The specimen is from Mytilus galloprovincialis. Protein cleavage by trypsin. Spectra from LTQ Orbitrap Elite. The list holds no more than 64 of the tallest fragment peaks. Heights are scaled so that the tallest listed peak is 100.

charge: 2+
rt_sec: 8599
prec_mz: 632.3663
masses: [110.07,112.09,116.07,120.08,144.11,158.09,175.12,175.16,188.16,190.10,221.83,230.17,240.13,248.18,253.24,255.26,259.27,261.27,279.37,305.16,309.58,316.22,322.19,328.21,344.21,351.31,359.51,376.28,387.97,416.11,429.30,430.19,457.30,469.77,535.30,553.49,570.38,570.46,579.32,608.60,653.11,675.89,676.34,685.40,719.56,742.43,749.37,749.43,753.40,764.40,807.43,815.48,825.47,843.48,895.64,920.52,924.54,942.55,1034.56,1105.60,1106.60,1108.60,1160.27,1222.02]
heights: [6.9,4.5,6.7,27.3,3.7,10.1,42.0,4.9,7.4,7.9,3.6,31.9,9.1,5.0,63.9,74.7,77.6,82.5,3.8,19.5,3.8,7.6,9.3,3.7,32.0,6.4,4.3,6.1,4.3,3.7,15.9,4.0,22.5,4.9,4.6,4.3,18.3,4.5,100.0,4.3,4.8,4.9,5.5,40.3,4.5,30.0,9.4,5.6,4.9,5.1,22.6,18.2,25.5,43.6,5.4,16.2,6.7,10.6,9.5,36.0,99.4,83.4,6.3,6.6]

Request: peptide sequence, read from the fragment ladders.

For precursor m/z 632.3663 and charge 2+: neutral mass 1262.718 Da.

y ladder as read from the C-terminus, with water plus a proton (19.018) as the base:
y1 175.12: +156.10 = R
y2 322.19: +147.07 = F
y? 579.32: +257.13 = a gap (could be A + W, or R + T, in either order)
y? 807.43: +228.11 = a gap (could be D + L/I, or E + V, or M + P, in either order)
y? 920.52: +113.09 = L/I
Gap between the last y ion and the whole peptide (MH+): 343.21 = N with the terminal +229.16

b series (read from the N-terminus; start 1.007, a proton):
b1 344.21: +343.20 = N with the terminal +229.16
b2 457.30: +113.09 = L/I
b3 570.38: +113.08 = L/I
b4 685.40: +115.02 = tentatively D
b5 742.43: +57.03 = G
b6 843.48: +101.05 = T
b7 942.55: +99.07 = V
End of the b ladder to MH+ - H2O: 303.16 = a gap (could be F + R, in either order)

These singly charged ions give only part of the sequence: [+229.1629]-NLL(115.02 Da)GTVFR. I and L are not distinguished.

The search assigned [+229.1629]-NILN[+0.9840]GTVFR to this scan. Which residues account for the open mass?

N[+0.9840] accounts for the 115.02 gap (calc. 115.027).
Whole peptide: calculated 1262.719 Da, measured 1262.718.

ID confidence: 0.99
Assignments:
175.12: y1
322.19: y2
579.32: y5
807.43: y7
920.52: y8
344.21: b1
457.30: b2
570.38: b3
685.40: b4
742.43: b5
843.48: b6
942.55: b7
158.09: y1-NH3
305.16: y2-NH3
676.34: y6-H2O
825.47: b6-H2O
924.54: b7-H2O
316.22: a1
429.30: a2
815.48: a6
112.09: Imm-R-NH3
120.08: Imm-F
230.17: cleaved tag